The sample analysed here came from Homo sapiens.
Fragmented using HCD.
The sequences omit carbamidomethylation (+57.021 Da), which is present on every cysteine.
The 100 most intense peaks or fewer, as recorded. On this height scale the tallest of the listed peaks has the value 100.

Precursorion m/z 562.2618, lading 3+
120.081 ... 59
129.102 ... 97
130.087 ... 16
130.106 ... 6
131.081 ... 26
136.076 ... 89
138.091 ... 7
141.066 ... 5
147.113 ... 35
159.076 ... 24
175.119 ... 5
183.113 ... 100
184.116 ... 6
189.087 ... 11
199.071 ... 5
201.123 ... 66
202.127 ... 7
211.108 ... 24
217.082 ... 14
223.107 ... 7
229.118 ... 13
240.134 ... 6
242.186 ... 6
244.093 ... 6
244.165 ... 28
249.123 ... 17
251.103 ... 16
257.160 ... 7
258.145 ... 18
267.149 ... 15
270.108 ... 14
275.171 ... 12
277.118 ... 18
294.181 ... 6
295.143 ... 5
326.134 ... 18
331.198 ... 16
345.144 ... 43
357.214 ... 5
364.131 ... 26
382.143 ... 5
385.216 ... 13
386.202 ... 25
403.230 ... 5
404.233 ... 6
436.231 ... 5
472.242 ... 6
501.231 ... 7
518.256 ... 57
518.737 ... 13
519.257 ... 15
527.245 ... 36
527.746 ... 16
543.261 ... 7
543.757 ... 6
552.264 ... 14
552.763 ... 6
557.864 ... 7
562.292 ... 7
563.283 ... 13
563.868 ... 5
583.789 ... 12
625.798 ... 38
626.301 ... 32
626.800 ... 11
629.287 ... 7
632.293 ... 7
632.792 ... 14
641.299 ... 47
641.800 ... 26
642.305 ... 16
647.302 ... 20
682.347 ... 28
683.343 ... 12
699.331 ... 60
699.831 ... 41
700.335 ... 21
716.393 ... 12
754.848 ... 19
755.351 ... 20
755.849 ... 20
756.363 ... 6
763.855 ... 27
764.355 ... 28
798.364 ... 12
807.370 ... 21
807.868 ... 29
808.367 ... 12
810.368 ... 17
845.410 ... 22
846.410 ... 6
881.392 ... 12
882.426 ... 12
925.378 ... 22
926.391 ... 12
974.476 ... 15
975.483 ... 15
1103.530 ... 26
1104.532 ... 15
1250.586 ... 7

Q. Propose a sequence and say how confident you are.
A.
- ASEFFEEEKQESPK - 99%

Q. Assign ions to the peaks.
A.
120.081 → immonium F
129.102 → y1-H2O
130.087 → y1-NH3
130.106 → y1-H2O M+1
131.081 → a2
141.066 → b2-H2O
147.113 → y1
159.076 → b2
244.165 → y2
270.108 → b3-H2O
331.198 → y3
386.202 → internal EKQ
543.261 → y9-H2O(2+)
552.264 → y9(2+)
552.763 → y9(2+) M+1
625.798 → y10(2+)
626.301 → y10(2+) M+1
626.800 → y10(2+) M+2
699.331 → y11(2+)
699.831 → y11(2+) M+1
700.335 → y11(2+) M+2
716.393 → y6
754.848 → y12-H2O(2+)
755.351 → y12-H2O(2+) M+1
755.849 → y12-H2O(2+) M+2
763.855 → y12(2+)
764.355 → y12(2+) M+1
798.364 → y13-H2O(2+)
807.370 → y13(2+)
807.868 → y13(2+) M+1
808.367 → y13(2+) M+2
974.476 → y8
975.483 → y8 M+1
1103.530 → y9
1104.532 → y9 M+1
1250.586 → y10

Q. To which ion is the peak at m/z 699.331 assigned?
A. The peak at m/z 699.331 is assigned to y11(2+), which represents the last 11 residues (FFEEEKQESPK), charge 2+.

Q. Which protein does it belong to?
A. PHD finger protein 3 (PHF3, Q92576), residues 1167 to 1180.

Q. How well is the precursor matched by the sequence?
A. Using the theoretical m/z of 562.2615, one obtains an error of +0.5 ppm.

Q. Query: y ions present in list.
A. y1, y2, y3, y6, y8, y9, y10, y11, y12 and y13.